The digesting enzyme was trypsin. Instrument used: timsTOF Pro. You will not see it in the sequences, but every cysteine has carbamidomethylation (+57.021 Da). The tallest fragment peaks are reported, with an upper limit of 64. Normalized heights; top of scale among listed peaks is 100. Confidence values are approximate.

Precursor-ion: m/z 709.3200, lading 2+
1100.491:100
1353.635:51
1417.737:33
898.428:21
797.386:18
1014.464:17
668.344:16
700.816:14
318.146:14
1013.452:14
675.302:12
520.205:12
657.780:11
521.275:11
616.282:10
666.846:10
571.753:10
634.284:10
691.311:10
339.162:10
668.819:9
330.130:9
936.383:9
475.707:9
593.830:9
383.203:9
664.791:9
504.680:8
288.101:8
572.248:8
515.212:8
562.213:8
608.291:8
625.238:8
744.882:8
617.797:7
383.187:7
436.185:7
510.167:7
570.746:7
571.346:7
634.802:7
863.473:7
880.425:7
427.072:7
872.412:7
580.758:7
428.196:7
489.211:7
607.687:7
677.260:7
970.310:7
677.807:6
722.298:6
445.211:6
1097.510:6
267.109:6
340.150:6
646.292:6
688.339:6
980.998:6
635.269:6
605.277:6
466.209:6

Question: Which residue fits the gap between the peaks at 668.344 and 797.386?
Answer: That is a gap of 129.042, so it matches glutamate (E) (residue mass 129.043).

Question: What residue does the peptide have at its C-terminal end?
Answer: Lysine (K)

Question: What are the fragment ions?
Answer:
mz,ion
318.146,b3
520.205,b5
521.275,y5
668.344,y6
700.816,prec-NH3^2
797.386,y7
880.425,y8-H2O
898.428,y8
1013.452,y9
1014.464,y9 M+1
1100.491,y10

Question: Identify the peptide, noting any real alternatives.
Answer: M[Oxidation]GISDTEFMTAAK
Certainty: high
Also possible: none

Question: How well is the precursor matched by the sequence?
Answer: A theoretical m/z of 709.3205 puts the error at -0.7 ppm.

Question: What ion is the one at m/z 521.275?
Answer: m/z 521.275 is y5: the last 5 residues (MTAAK), charge 1+.

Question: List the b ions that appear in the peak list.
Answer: b3 and b5.

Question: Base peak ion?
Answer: The peak at m/z 1100.491 is the ion y10, which here means the last 10 residues (SDTEFMTAAK), charge 1+.